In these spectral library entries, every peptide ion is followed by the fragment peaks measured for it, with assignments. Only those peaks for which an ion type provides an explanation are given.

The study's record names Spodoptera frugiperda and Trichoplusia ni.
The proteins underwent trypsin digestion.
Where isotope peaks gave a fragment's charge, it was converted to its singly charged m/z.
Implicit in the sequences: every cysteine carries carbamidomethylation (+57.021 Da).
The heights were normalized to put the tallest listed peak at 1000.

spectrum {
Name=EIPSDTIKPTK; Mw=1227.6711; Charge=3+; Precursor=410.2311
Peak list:
1) (129.102, 731) (y1-H2O+)
2) (130.086, 142) (y1-NH3+)
3) (147.113, 223) (y1+)
4) (215.139, 1000) (a2+)
5) (248.160, 110) (y2+)
6) (300.118, 173) (internal PSD)
7) (304.113, 154) (internal SDT)
8) (327.202, 104) (y3-H2O+)
9) (345.212, 523) (y3+)
10) (401.166, 187) (internal PSDT)
11) (473.308, 172) (y4+)
12) (687.439, 162) (y6+)
13) (802.464, 177) (y7+)
14) (889.496, 546) (y8+)
15) (968.536, 104) (y9-H2O+)
16) (986.550, 619) (y9+)
}
Match probability: 99%

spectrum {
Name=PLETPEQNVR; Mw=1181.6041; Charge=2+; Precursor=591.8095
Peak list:
1) (175.119, 171) (y1+)
2) (183.149, 1000) (a2+)
3) (199.108, 28) (internal TP)
4) (211.144, 442) (b2+)
5) (215.139, 42) (internal LE-CO)
6) (227.102, 33) (internal PE)
7) (243.134, 62) (internal LE)
8) (312.190, 27) (a3+)
9) (340.186, 179) (b3+)
10) (344.181, 34) (internal LET)
11) (355.160, 43) (internal PEQ)
12) (388.226, 28) (y3+)
13) (423.226, 25) (b4-H2O+)
14) (441.236, 48) (b4+)
15) (516.289, 131) (y4+)
16) (568.273, 27) (internal PEQNV)
17) (645.333, 45) (y5+)
18) (725.357, 55) (y6-NH3+)
19) (742.384, 779) (y6+)
20) (843.431, 334) (y7+)
21) (954.463, 144) (y8-H2O+)
22) (972.474, 582) (y8+)
23) (1067.546, 38) (y9-H2O+)
24) (1085.558, 244) (y9+)
}
Match probability: 99%